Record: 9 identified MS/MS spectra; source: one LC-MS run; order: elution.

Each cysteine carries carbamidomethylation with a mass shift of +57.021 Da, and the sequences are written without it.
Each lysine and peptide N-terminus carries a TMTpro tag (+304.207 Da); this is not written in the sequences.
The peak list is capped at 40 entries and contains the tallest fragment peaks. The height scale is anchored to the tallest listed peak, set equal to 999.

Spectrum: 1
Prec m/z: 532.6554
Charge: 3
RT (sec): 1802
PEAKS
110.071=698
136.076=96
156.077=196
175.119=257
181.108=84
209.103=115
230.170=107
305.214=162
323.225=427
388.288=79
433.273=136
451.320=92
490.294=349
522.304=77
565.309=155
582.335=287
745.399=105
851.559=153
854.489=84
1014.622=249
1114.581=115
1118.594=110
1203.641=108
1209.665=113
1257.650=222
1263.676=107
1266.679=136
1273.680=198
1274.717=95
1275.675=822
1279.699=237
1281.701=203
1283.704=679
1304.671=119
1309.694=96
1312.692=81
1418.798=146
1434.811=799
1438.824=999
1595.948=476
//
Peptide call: NKYPPVNR (highly likely, 90%)
Peaks accounted for:
mz,ion
136.076,immonium Y
175.119,y(1)
305.214,cleaved tag
565.309,y(5)-NH3
582.335,y(5)
745.399,y(6)
851.559,b(2)
1014.622,b(3)
1595.948,prec

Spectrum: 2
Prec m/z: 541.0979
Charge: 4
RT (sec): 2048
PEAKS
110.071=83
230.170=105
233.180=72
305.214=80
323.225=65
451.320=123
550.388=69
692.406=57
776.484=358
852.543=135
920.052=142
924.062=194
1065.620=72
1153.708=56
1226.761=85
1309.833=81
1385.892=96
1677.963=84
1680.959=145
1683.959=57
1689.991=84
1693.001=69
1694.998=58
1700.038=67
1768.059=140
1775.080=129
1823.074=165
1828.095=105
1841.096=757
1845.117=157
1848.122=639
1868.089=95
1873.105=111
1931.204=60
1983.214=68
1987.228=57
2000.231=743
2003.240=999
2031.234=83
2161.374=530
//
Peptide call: KDTKPEVK (highly likely, 90%)
Peaks accounted for:
mz,ion
305.214,cleaved tag
451.320,y(1)
550.388,y(2)
776.484,y(4)
852.543,b(2)
1309.833,y(6)
1385.892,b(4)
2161.374,prec

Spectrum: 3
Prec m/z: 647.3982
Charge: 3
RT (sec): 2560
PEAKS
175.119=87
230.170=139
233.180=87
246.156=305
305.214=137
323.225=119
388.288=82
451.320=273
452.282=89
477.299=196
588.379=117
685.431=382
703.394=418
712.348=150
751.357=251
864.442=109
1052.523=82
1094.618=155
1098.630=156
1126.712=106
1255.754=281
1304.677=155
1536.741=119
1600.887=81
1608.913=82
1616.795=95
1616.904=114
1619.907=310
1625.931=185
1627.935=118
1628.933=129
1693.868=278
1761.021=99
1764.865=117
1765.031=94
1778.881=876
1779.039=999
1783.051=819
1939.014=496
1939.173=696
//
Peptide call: FLKEEPHK (highly likely, 90%)
Peaks accounted for:
mz,ion
305.214,cleaved tag
451.320,y(1)
452.282,b(1)
588.379,y(2)
685.431,y(3)
1126.712,b(4)
1255.754,b(5)

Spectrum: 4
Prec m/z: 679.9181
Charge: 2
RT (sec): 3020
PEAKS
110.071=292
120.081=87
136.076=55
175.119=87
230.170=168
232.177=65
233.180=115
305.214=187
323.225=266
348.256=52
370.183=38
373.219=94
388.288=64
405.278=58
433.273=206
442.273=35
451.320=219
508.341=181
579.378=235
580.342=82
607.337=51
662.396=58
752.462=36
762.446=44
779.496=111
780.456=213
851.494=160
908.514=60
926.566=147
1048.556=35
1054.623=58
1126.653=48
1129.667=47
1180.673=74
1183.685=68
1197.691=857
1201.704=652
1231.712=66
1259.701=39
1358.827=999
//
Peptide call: QFTVAGK (almost certain, 99%)
Peaks accounted for:
mz,ion
120.081,immonium F
305.214,cleaved tag
405.278,a(1)
433.273,b(1)
451.320,y(1)
508.341,y(2)
579.378,y(3)
580.342,b(2)
752.462,a(4)
762.446,b(4)-H2O
779.496,y(5)
780.456,b(4)
851.494,b(5)
908.514,b(6)
926.566,y(6)
1358.827,prec

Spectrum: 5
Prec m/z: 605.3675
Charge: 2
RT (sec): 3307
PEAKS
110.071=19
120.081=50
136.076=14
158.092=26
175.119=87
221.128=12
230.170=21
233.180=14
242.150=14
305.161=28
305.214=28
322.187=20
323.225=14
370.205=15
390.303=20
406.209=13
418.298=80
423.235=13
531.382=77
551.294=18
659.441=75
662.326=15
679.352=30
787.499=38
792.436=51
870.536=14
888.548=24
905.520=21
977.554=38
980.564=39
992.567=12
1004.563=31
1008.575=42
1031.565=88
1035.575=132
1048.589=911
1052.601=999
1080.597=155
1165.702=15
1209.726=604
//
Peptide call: LIQQTFR (almost certain, 99%)
Peaks accounted for:
mz,ion
120.081,immonium F
158.092,y(1)-NH3
175.119,y(1)
305.161,y(2)-NH3
305.214,cleaved tag
322.187,y(2)
390.303,a(1)
406.209,y(3)-NH3
418.298,b(1)
423.235,y(3)
531.382,b(2)
551.294,y(4)
659.441,b(3)
662.326,y(5)-NH3
679.352,y(5)
787.499,b(4)
792.436,y(6)
870.536,b(5)-H2O
888.548,b(5)
1209.726,prec

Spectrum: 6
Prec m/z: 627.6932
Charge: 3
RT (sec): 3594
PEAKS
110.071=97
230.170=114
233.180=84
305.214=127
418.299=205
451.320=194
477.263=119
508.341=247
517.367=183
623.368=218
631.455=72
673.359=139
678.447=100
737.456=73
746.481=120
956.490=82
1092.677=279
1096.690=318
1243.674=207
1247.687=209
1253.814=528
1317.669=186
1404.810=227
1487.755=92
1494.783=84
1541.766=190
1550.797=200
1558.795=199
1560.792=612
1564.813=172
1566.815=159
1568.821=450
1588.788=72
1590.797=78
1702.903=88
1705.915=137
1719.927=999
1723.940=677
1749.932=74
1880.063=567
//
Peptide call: GDGRPWMVNIK (highly likely, 90%)
Peaks accounted for:
mz,ion
305.214,cleaved tag
451.320,y(1)
477.263,b(2)
673.359,b(4)-NH3
678.447,y(3)
956.490,b(6)-NH3
1317.669,b(9)
1404.810,y(9)

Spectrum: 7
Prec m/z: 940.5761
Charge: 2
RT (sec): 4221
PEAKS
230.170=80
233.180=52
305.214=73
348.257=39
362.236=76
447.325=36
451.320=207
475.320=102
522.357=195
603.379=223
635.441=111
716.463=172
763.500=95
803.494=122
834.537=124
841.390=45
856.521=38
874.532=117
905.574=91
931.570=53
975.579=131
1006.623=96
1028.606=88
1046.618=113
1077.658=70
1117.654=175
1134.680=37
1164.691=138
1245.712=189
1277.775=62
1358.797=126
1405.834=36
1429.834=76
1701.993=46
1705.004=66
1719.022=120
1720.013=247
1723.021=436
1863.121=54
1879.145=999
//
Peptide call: GLQLSATAAQIAK (almost certain, 99%)
Peaks accounted for:
mz,ion
305.214,cleaved tag
362.236,b(1)
447.325,a(2)
451.320,y(1)
475.320,b(2)
522.357,y(2)
603.379,b(3)
635.441,y(3)
716.463,b(4)
763.500,y(4)
803.494,b(5)
834.537,y(5)
856.521,b(6)-H2O
874.532,b(6)
905.574,y(6)
931.570,prec-H2O^2+
975.579,b(7)
1006.623,y(7)
1028.606,b(8)-H2O
1046.618,b(8)
1077.658,y(8)
1117.654,b(9)
1164.691,y(9)
1245.712,b(10)
1277.775,y(10)
1358.797,b(11)
1405.834,y(11)
1429.834,b(12)

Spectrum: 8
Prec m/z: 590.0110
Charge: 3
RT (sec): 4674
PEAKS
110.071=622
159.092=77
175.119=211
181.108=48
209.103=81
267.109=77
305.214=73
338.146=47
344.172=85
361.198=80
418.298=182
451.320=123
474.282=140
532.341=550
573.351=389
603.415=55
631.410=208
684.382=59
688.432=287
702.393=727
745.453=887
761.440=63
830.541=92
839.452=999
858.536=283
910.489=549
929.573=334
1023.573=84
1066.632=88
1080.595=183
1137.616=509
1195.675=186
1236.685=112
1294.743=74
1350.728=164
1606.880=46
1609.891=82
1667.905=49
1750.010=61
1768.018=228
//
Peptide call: LNVGGLAHEVLWR (almost certain, 99%)
Peaks accounted for:
mz,ion
110.071,immonium H
159.092,immonium W
175.119,y(1)
181.108,int AH-CO
209.103,int AH
267.109,int HE
305.214,cleaved tag
338.146,int AHE
344.172,y(2)-NH3
361.198,y(2)
418.298,b(1)
474.282,y(3)
532.341,b(2)
573.351,y(4)
603.415,a(3)
631.410,b(3)
684.382,y(5)-H2O
688.432,b(4)
702.393,y(5)
745.453,b(5)
830.541,a(6)
839.452,y(6)
858.536,b(6)
910.489,y(7)
929.573,b(7)
1023.573,y(8)
1066.632,b(8)
1080.595,y(9)
1137.616,y(10)
1195.675,b(9)
1236.685,y(11)
1294.743,b(10)
1350.728,y(12)
1768.018,prec

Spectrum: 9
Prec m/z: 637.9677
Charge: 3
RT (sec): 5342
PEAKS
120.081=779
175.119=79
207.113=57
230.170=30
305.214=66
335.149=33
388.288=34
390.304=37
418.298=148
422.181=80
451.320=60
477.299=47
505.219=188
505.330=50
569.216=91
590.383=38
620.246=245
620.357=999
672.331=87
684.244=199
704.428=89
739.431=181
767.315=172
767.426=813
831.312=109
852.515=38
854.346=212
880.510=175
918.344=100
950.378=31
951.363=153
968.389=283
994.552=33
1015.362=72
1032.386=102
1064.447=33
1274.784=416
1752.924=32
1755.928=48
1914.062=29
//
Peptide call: ISDFLNSFDM(+15.99)SCR (almost certain, 99%)
Peaks accounted for:
mz,ion
120.081,immonium F
175.119,y(1)
305.214,cleaved tag
335.149,y(2)
390.304,a(1)
418.298,b(1)
422.181,y(3)
505.219,y(4)-CH4SO
505.330,b(2)
569.216,y(4)
620.246,y(5)-CH4SO
620.357,b(3)
684.244,y(5)
739.431,a(4)
767.315,y(6)-CH4SO
767.426,b(4)
831.312,y(6)
852.515,a(5)
854.346,y(7)-CH4SO
880.510,b(5)
918.344,y(7)
968.389,y(8)-CH4SO
994.552,b(6)
1015.362,y(8)-NH3
1032.386,y(8)

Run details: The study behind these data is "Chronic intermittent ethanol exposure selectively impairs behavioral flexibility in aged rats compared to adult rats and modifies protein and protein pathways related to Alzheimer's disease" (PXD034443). Biological source: Rattus norvegicus. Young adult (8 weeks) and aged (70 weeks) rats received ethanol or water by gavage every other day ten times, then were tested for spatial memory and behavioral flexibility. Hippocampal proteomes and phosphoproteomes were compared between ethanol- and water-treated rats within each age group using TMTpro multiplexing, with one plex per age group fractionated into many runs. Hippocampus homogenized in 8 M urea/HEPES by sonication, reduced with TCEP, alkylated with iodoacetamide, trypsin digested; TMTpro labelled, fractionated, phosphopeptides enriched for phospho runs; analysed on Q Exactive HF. Conditions of this sample: material: hippocampus; time: aged (70 weeks old at start); tmt mix: ethanol gavage and water gavage rats; fraction: 14. The proteins had been digested by trypsin. Data were collected on Q Exactive HF.